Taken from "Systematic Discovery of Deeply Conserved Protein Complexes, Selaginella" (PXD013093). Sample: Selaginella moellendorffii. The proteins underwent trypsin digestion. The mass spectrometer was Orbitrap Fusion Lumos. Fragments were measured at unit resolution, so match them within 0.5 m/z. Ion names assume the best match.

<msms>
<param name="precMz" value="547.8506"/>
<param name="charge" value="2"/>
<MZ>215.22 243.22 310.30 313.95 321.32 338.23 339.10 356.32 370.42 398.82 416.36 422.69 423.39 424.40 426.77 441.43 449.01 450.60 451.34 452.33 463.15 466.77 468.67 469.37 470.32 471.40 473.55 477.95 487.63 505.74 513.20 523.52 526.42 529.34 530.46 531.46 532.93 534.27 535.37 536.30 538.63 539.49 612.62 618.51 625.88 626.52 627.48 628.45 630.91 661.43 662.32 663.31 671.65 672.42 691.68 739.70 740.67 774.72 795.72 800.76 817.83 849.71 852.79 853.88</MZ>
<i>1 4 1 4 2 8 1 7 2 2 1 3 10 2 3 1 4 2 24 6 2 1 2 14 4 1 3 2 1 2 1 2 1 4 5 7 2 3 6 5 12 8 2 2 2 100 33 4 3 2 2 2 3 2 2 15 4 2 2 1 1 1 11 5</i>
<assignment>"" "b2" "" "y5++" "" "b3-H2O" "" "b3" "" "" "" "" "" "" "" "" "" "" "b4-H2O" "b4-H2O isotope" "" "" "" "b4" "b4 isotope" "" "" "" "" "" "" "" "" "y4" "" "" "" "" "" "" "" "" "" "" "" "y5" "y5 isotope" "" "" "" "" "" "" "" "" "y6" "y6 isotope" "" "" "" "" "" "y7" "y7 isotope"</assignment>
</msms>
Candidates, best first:
1. ELLLPLIQR 0.99
Modifications: none | Chemical formula: C51H91N13O13 | Calculated mass: 1093.6859 Da | Mass error: +0.7 ppm | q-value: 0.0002 | Precursor neutral mass: 1093.687 Da